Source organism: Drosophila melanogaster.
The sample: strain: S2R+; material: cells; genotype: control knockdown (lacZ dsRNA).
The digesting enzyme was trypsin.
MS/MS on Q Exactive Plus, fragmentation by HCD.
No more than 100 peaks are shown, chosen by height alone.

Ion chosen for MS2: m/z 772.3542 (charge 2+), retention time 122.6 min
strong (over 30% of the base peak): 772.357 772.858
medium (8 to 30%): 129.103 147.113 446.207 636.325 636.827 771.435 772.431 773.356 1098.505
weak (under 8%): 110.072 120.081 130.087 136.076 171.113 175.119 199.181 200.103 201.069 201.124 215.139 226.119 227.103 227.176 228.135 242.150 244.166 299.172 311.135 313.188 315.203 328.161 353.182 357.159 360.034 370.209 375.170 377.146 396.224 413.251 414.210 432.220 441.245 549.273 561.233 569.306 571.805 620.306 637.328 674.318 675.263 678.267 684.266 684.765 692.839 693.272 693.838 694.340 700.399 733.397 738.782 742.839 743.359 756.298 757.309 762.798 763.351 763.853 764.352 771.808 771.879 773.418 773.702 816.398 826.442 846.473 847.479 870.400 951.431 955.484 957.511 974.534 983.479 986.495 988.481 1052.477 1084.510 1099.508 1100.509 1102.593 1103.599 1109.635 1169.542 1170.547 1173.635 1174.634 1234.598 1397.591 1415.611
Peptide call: [+42.0106]-DDERAQLLDAC[+125.0477]K (prob. 0.75); else another sequence or form (prob. 0.25)
Precursor neutral mass: 1542.694 Da
What each peak is: 772.357 is parent^2 | 772.858 is parent^2 iso1 | 636.325 is y10^2 | 773.356 is parent^2 iso2 | 129.103 is y1-18 | 446.207 is y3 | 1098.505 is b9 | 636.827 is y10^2 iso1 | 147.113 is y1 | 693.838 is y11^2 | 375.170 is y2 | 763.351 is parent-18^2 | 1169.542 is b10 | 763.853 is parent-18^2 iso1 | 1099.508 is b9 iso1 | 561.233 is y4 | 130.087 is y1-17 | 694.340 is y11^2 iso1 | 637.328 is y10^2 iso2 | 757.309 is b6 | 1397.591 is b11 | 571.805 is y9^2 | 983.479 is b8 | 870.400 is b7 | 674.318 is y5 | 1170.547 is b10 iso1 | 764.352 is parent-18^2 iso2 | 1100.509 is b9 iso2 | 313.188 is int(AQL) | 357.159 is y2-18 | 986.495 is y8 | 955.484 is a8